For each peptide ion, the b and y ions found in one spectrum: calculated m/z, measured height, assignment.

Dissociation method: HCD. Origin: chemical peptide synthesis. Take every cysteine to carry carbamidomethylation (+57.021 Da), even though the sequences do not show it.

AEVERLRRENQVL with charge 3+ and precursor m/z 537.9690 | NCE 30
```text
132.102 999 y1
201.087 812 b2
505.796 624 b8^2
706.410 562 y11^2
592.355 437 y9^2
627.339 437 b10^2
691.368 375 b11^2
300.155 312 b3
514.304 312 y8^2
570.318 312 b9^2
740.903 312 b12^2
231.170 187 y2
770.931 187 y12^2
585.299 125 b5
```

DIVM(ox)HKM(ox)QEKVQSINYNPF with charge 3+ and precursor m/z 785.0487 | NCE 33
```text
263.139 999 y2
229.118 70 b2
328.187 50 b3
907.450 50 b15^2
166.086 40 y1
377.182 30 y3
750.371 30 b12^2
793.887 30 b13^2
850.429 30 b14^2
1046.004 30 b17^2
475.222 20 b4
605.317 20 y10^2
612.281 20 b5
686.342 20 b11^2
740.376 20 b6
988.982 20 b16^2
636.807 10 b10^2
767.372 10 y6
1015.470 10 b8
```

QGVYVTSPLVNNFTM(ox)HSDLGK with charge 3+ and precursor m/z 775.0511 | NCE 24
```text
888.933 999 y16^2
1019.999 628 y18^2
794.893 532 y14^2
285.156 435 b3
838.409 354 y15^2
938.467 354 y17^2
186.087 129 b2
317.218 97 y3
1279.574 97 y11
448.219 81 b4
1069.533 81 y19^2
204.134 64 y2
1051.488 64 y9
1098.044 64 y20^2
547.287 48 b5
640.290 48 y11^2
689.825 48 y12^2
904.419 48 y8
147.113 32 y1
519.277 32 y5
656.336 32 y6
746.367 32 y13^2
803.372 32 y7
1165.531 32 y10
1588.779 32 y14
452.713 16 y8^2
1378.642 16 y12
```

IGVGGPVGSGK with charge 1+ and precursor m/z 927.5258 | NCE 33
```text
544.309 999 y6
348.188 909 y4
658.352 859 y8
601.330 569 y7
814.442 300 y10
757.420 250 y9
291.166 220 y3
481.277 190 b6
580.345 170 b7
384.224 130 b5
204.134 100 y2
447.256 80 y5
147.113 60 y1
637.367 60 b8
724.399 50 b9
327.203 40 b4
781.420 40 b10
171.113 30 b2
270.181 20 b3
```

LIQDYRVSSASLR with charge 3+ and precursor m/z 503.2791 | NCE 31
```text
641.331 999 y11^2
519.788 340 y9^2
697.873 170 y12^2
577.302 140 y10^2
633.324 70 b5
227.175 60 b2
175.119 20 y1
533.304 20 y5
620.336 20 y6
446.272 10 y4
719.405 10 y7
```

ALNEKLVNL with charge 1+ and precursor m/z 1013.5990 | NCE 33
```text
669.393 999 b6
428.214 559 b4
768.461 420 b7
299.171 320 b3
556.309 270 b5
185.128 150 b2
586.392 120 y5
715.435 50 y6
```

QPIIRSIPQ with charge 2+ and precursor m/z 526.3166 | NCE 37
```text
244.129 999 y2
826.515 360 y7
147.076 330 y1
713.430 120 y6
453.282 110 b8^2
339.203 80 b3
600.346 70 y5
923.567 50 y8
226.119 20 b2
357.219 20 y6^2
695.420 20 b6
808.504 20 b7
905.557 10 b8
```

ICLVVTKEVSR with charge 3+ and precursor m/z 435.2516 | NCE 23
```text
595.832 999 y10^2
515.816 719 y9^2
274.122 190 b2
459.274 130 y8^2
409.740 70 y7^2
490.262 70 y4
719.405 50 y6
818.473 50 y7
360.206 30 y6^2
361.219 30 y3
387.206 30 b3
618.357 30 y5
309.682 20 y5^2
472.268 20 b8^2
486.274 20 b4
917.541 20 y8
262.151 10 y2
```

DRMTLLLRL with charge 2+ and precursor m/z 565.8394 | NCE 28
```text
508.326 999 y8^2
500.292 120 b8^2
859.543 100 y7
132.102 70 y1
730.392 70 b6
843.476 60 b7
728.503 50 y6
514.371 40 y4
272.135 30 b2
617.308 30 b5
627.455 30 y5
288.203 10 y2
401.287 10 y3
```

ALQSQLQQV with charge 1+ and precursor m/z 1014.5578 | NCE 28
```text
641.362 999 b6
528.278 859 b5
313.187 559 b3
769.420 460 b7
400.219 390 b4
897.479 390 b8
246.145 260 y2
374.203 250 y3
487.287 200 y4
185.128 140 b2
615.346 140 y5
702.378 90 y6
830.437 90 y7
```

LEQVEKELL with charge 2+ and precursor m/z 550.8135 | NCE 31
```text
243.134 999 b2
132.102 759 y1
856.441 639 b7
727.398 500 b6
631.366 470 y5
730.435 460 y6
858.493 450 y7
502.324 390 y4
371.193 370 b3
245.186 310 y2
969.525 310 b8
485.266 200 b8^2
428.724 180 b7^2
987.536 160 y8
470.261 110 b4
364.203 100 b6^2
429.750 100 y7^2
374.229 30 y3
```

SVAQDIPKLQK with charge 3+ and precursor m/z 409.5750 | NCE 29
```text
613.403 999 y5
520.809 615 y9^2
841.514 519 y7
187.108 327 b2
476.777 269 b9^2
147.113 211 y1
726.487 192 y6
388.255 135 y3
485.290 135 y8^2
258.145 77 b3
307.205 77 y5^2
275.171 58 y2
516.350 58 y4
952.546 58 b9
363.747 19 y6^2
421.261 19 y7^2
570.343 19 y10^2
```

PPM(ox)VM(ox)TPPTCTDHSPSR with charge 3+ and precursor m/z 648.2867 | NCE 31
```text
627.780 999 y11^2
583.295 548 y5
446.236 483 y4
689.300 451 b6
359.204 387 y3
799.369 387 y7
292.151 322 y5^2
698.322 322 y6
959.400 258 y8
1157.500 226 y10
480.204 193 y8^2
1060.448 193 y9
175.119 161 y1
579.254 161 y10^2
678.304 129 y12^2
400.188 97 y7^2
441.217 97 b4
588.252 97 b5
751.822 97 y13^2
801.356 97 y14^2
1254.553 97 y11
342.148 64 b3
349.664 64 y6^2
792.828 64 b14^2
984.453 64 b9
```

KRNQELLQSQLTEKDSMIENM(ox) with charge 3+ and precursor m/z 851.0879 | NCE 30
```text
166.053 999 y1
280.096 619 y2
1072.062 440 b18^2
1136.584 360 b19^2
1015.520 340 b17^2
882.516 240 b7
613.336 200 b10^2
669.878 180 b11^2
950.000 180 b16^2
1010.574 180 b8
505.791 140 b8^2
656.347 140 b5
769.432 120 b6
1193.605 120 b20^2
441.761 100 b7^2
385.219 80 b6^2
409.139 80 y3
549.307 80 b9^2
906.484 80 b15^2
1213.508 80 y10
```